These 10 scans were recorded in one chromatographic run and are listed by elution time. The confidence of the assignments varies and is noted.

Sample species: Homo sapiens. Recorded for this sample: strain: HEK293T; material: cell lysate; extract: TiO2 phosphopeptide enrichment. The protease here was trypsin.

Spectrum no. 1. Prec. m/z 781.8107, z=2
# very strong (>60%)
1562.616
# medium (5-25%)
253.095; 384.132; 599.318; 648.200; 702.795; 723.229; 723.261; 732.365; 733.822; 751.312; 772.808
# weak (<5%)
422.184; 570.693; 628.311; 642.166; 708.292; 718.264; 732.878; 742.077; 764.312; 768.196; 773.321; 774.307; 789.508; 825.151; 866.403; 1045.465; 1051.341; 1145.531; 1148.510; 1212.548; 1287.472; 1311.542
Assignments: 599.318 -> y5, 253.095 -> b2, 648.200 -> b5, 1051.341 -> b9, 1287.472 -> b11, 1212.548 -> y11-H3PO4, 772.808 -> precursor-H2O^2+, 1562.616 -> precursor
Match: HDS[+79.9663]VENSDSHVEK (80%) / HDSVENS[+79.9663]DSHVEK (20%)
The fragments leave the site open.

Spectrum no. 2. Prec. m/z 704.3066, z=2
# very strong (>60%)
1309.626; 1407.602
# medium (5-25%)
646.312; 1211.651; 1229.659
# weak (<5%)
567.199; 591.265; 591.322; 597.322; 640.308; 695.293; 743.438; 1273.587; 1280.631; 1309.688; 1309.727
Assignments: 743.438 -> y6, 567.199 -> b5-H3PO4, 695.293 -> precursor-H2O^2+, 1407.602 -> precursor
Match: S[+79.9663]SRSS[+79.9663]PELTRK (20%) / SS[+79.9663]RSS[+79.9663]PELTRK (15%) / SSRS[+79.9663]S[+79.9663]PELTRK (15%)
The fragments leave the site open.

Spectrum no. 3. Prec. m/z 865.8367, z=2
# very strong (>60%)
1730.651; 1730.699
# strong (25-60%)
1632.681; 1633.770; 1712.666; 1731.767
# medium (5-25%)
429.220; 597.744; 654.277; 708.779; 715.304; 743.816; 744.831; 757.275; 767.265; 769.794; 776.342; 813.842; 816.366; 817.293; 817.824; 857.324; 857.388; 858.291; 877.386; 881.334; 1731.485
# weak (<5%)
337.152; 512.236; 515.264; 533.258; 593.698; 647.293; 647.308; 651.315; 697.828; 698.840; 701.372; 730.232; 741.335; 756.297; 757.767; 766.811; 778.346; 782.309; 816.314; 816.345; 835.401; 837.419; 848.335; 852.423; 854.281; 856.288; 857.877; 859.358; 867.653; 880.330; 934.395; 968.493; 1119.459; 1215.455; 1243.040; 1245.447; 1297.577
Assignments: 533.258 -> y4, 647.293 -> y5, 776.342 -> y6, 877.386 -> y7, 816.314 -> y13^2+, 854.281 -> b7, 757.767 -> y12-H2O^2+, 512.236 -> b5-H3PO4, 756.297 -> b7-H3PO4, 857.324 -> precursor-NH3^2+
Match: VVDES[+79.9663]DETENQEEK (90%)
Theoretical neutral mass: 1729.6567 Da; Cleavages seen: 5 of 13; Residues the ladder does not order: V2-E7, Q11-K14

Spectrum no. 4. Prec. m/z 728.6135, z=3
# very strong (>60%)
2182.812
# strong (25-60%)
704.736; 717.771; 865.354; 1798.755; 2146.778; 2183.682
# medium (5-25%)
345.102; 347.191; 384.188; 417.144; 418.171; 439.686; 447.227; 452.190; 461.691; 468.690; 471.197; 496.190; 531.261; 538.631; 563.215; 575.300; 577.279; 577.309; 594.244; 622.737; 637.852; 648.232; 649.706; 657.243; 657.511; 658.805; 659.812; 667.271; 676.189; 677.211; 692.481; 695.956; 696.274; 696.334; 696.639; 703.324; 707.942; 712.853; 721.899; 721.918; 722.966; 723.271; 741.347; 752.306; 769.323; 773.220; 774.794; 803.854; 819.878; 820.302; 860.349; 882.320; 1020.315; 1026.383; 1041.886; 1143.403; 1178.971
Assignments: 347.191 -> y3, 577.279 -> y5, 820.302 -> y6, 1143.403 -> y8, 622.737 -> y9^2+, 1041.886 -> y16^2+, 752.306 -> b6, 657.243 -> y10-H2O^2+, 418.171 -> b7-H2O^2+, 461.691 -> b8-H2O^2+, 695.956 -> precursor-H3PO4^3+
Match: TTRT[+79.9663]PDTSTYC[+57.0215]Y[+79.9663]ETAEK (35%) / TTRTPDTS[+79.9663]TYC[+57.0215]Y[+79.9663]ETAEK (15%) / TTRTPDTST[+79.9663]YC[+57.0215]Y[+79.9663]ETAEK (10%) / T[+79.9663]TRTPDTSTYC[+57.0215]Y[+79.9663]ETAEK (5%)
The fragments leave the site open.

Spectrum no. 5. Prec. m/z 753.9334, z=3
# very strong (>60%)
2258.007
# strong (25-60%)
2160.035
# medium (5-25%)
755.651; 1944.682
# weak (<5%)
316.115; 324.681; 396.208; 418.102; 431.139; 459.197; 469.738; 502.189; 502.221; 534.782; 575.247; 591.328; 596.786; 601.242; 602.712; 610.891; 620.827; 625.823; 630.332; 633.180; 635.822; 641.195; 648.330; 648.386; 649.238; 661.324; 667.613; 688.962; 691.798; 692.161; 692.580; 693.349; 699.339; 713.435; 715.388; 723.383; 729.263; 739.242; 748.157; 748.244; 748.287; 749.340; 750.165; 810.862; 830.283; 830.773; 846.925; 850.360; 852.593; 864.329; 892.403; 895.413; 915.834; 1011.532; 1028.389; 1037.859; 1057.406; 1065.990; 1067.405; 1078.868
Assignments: 830.283 -> y12^2+, 1944.682 -> y15, 316.115 -> b3, 431.139 -> b4, 601.242 -> b6, 575.247 -> b11^2+, 633.180 -> y9-H2O^2+
Match: DAEDAVYGRDGY[+79.9663]DY[+79.9663]DGYR (25%) / DAEDAVYGRDGY[+79.9663]DYDGY[+79.9663]R (15%) / DAEDAVYGRDGYDY[+79.9663]DGY[+79.9663]R (15%)
The fragments leave the site open.

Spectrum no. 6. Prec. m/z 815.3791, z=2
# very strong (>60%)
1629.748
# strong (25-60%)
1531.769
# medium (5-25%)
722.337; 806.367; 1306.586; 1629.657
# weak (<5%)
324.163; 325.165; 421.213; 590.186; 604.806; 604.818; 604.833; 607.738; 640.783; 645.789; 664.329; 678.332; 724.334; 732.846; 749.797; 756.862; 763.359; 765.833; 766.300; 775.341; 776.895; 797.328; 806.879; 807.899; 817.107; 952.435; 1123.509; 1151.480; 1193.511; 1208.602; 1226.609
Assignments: 724.334 -> y6, 952.435 -> y8, 1306.586 -> y11, 722.337 -> y12^2+, 765.833 -> y13^2+, 324.163 -> b3, 421.213 -> b4, 678.332 -> b6, 1208.602 -> y11-H3PO4, 604.806 -> y11-H3PO4^2+, 806.367 -> precursor-H2O^2+, 806.879 -> precursor-NH3^2+, 1629.748 -> precursor
Match: VSHPQEPMLTAS[+79.9663]PR (80%) / VSHPQEPMLT[+79.9663]ASPR (10%)
The fragments leave the site open.

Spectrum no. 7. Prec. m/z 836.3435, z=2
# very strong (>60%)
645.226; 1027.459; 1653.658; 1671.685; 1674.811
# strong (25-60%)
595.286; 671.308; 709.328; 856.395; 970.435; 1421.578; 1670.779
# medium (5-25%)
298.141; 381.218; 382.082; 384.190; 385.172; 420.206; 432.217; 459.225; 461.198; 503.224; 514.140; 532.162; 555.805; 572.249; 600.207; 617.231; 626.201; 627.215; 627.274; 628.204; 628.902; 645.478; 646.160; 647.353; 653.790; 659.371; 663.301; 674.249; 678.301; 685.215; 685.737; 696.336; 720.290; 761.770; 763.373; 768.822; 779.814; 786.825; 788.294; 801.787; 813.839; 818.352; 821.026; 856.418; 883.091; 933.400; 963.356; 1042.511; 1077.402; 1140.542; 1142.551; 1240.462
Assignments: 432.217 -> y3, 595.286 -> y4, 709.328 -> y5, 856.395 -> y6, 970.435 -> y7, 1027.459 -> y8, 1140.542 -> y9, 671.308 -> y11^2+, 645.226 -> b5, 963.356 -> b8, 1077.402 -> b9, 1240.462 -> b10, 627.215 -> b5-H2O, 628.204 -> b5-NH3, 685.215 -> b6-NH3, 617.231 -> a5, 1671.685 -> precursor
Match: Y[+79.9663]SSNLGNFNYEQR (99%)
Theoretical neutral mass: 1670.6726 Da; Cleavages seen: 8 of 12; Residues the ladder does not order: Y1-S2, S3-N4, E11-R13

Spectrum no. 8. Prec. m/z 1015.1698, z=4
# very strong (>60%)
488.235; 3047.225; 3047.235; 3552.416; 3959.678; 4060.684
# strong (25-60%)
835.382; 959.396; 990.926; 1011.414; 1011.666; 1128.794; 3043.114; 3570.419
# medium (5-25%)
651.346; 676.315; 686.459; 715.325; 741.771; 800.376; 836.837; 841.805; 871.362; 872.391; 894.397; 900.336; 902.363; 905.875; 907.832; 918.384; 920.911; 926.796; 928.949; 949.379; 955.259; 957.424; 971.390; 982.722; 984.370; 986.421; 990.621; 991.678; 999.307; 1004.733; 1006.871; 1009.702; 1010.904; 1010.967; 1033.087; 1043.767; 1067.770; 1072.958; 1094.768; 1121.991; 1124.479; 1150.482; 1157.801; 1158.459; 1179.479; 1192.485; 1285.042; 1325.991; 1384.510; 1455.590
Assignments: 488.235 -> y4, 676.315 -> y6, 715.325 -> b6, 1121.991 -> b19^2+, 3570.419 -> b31, 1285.042 -> b22-H2O^2+, 3552.416 -> b31-H2O, 1010.904 -> precursor-NH3^4+
Match: KDDENIPMETEETHLEETTESQQNGEEGT[+79.9663]STPEDK (35%) / KDDENIPMETEETHLEETTES[+79.9663]QQNGEEGTSTPEDK (10%) / KDDENIPMET[+79.9663]EETHLEETTESQQNGEEGTSTPEDK (10%)
The fragments leave the site open.

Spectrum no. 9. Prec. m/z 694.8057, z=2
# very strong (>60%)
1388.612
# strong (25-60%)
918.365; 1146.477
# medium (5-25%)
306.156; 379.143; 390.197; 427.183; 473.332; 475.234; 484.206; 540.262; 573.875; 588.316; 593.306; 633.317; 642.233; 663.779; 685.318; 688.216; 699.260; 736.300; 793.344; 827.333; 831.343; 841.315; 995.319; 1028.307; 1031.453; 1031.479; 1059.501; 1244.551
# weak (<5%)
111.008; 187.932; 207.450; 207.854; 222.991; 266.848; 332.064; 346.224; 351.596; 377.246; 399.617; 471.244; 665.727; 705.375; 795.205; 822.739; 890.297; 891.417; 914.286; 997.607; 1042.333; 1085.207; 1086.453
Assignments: 475.234 -> y4, 588.316 -> y5, 831.343 -> y6, 918.365 -> y7, 1031.453 -> y8, 1146.477 -> y9, 471.244 -> b4, 1086.453 -> b9, 540.262 -> b5-H2O, 1388.612 -> precursor
Match: LEDLSY[+79.9663]LDGQR (99%)
Theoretical neutral mass: 1387.6021 Da; Cleavages seen: 7 of 10; Residues the ladder does not order: L1-E2, D8-G9, Q10-R11

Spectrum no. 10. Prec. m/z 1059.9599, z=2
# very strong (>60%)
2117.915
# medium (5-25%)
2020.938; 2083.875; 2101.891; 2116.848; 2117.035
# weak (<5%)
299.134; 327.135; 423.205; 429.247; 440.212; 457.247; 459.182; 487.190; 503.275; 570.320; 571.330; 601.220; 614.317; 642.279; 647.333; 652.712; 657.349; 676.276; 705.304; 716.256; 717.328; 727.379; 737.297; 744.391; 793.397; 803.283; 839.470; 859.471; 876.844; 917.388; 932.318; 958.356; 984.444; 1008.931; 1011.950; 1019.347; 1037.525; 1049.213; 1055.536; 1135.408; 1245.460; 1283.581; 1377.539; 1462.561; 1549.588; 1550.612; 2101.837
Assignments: 601.220 -> y5, 716.256 -> y6, 803.283 -> y7, 932.318 -> y8, 1019.347 -> y9, 1462.561 -> y13, 1549.588 -> y14, 457.247 -> b5, 570.320 -> b6, 657.349 -> b7, 744.391 -> b8, 705.304 -> y7-H3PO4, 327.135 -> b4-NH3, 440.212 -> b5-NH3, 839.470 -> b9-H2O, 429.247 -> a5
Match: ASQGLLSSIENSESDSS[+79.9663]EAK (45%) / ASQGLLSSIENSESDS[+79.9663]SEAK (45%)
The fragments leave the site open.